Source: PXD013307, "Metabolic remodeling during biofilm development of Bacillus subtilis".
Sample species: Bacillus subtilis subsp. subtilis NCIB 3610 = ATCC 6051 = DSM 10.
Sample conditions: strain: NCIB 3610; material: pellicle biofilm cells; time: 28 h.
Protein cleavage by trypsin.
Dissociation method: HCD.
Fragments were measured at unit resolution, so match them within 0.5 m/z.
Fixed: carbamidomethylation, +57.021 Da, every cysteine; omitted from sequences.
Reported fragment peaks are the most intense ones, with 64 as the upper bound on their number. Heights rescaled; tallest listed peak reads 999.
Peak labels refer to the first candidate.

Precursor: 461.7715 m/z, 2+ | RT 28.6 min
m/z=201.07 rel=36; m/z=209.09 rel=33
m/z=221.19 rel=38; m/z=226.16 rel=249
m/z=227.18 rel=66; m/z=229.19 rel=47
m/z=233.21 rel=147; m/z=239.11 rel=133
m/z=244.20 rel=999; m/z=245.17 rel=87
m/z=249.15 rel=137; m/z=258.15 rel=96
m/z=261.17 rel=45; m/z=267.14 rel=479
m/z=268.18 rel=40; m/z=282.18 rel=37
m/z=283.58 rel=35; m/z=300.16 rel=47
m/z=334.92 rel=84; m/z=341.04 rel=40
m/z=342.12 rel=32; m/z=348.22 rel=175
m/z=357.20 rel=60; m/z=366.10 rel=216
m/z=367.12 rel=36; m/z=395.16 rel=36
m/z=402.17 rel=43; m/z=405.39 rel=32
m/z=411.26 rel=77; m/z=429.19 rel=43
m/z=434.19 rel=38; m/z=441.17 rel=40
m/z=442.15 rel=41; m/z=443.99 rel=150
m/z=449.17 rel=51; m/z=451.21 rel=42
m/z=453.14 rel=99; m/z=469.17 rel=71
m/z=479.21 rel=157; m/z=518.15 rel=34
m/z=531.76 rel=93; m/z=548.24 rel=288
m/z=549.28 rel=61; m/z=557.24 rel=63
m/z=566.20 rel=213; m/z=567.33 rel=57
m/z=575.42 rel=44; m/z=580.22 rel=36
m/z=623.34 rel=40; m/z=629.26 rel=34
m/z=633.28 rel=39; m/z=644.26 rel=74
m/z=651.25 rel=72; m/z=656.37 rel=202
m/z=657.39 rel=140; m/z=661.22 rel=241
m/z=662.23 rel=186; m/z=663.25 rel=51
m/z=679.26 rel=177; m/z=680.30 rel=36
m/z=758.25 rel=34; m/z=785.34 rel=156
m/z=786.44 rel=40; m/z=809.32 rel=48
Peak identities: 226.16 = y2-H2O; 239.11 = a2; 244.20 = y2; 249.15 = b2-H2O; 267.14 = b2; 348.22 = b3-H2O; 357.20 = y3; 366.10 = b3; 367.12 = b3 isotope; 443.99 = y4; 479.21 = b4; 548.24 = b5-H2O; 549.28 = b5-H2O isotope; 557.24 = y5; 566.20 = b5; 567.33 = b5 isotope; 656.37 = y6; 661.22 = b6-H2O; 679.26 = b6; 680.30 = b6 isotope; 785.34 = y7; 786.44 = y7 isotope
Match: HEVISLPK (99%)
Chemical formula: C42H71N11O12 | Matched intensity: 64% | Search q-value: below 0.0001 | Species: Bacillus subtilis | Measured neutral mass: 921.528 Da | Order taken from the database: P7-K8